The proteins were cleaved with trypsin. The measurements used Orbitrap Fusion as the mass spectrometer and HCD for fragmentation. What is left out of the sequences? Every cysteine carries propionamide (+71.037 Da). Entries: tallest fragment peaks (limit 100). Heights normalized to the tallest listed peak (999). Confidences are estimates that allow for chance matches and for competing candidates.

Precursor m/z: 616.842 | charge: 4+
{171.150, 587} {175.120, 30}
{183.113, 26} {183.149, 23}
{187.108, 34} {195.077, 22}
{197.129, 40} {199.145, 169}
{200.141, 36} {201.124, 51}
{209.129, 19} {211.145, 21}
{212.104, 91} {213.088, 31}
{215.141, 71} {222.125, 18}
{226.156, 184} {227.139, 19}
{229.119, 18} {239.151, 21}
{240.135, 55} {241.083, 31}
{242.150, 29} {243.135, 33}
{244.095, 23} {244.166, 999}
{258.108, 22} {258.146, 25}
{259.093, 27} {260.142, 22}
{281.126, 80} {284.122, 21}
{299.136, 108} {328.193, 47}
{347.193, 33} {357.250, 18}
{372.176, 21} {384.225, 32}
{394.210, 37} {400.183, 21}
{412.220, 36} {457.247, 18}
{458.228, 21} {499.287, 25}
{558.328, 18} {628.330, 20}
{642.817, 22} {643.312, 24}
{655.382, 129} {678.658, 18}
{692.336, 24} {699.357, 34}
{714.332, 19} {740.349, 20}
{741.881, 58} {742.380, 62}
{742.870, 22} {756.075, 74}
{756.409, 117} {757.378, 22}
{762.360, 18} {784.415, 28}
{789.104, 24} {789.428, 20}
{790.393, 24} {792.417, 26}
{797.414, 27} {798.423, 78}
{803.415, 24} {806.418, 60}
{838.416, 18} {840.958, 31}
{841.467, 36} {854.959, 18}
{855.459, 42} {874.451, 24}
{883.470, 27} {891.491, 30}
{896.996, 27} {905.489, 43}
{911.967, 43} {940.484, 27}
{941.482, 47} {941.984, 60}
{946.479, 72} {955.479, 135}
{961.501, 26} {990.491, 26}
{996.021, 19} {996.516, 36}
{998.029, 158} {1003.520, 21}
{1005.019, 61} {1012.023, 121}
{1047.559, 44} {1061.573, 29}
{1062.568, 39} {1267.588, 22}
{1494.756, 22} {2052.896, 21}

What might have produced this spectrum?
VVFQEFRQRYEILTPNSIPK [0.99]

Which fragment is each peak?
y2 +PK 244.166, y3 +I 357.250, y5 +NS 558.328, y6 +P 655.382, y6++ 328.193, y18+++ 756.075, y19+++ +V 789.104, b2 +VV 199.145, b11++ 741.881, b12++ +I 798.423, b13++ +L 854.959, b14++ +T 905.489, y2-H2O 226.156, y2-NH3 227.139, b4-NH3 457.247, a2 171.150, internal SI-H2O 183.113, internal IP-CO 183.149, internal LT-H2O 197.129, internal SI 201.124, internal IP 211.145, internal PN 212.104, internal LT 215.141, internal EI 243.135, internal QE 258.108, internal PNS-H2O 281.126, internal PNS 299.136, internal TPNS 400.183, internal PNSI 412.220, b11++ isotope 742.380, y18+++ isotope 756.409

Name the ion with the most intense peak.
Peak m/z 244.166 -> y2: the last 2 residues (PK), charge 1+.

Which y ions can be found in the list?
y2, y3, y5, y6, y18 and y19.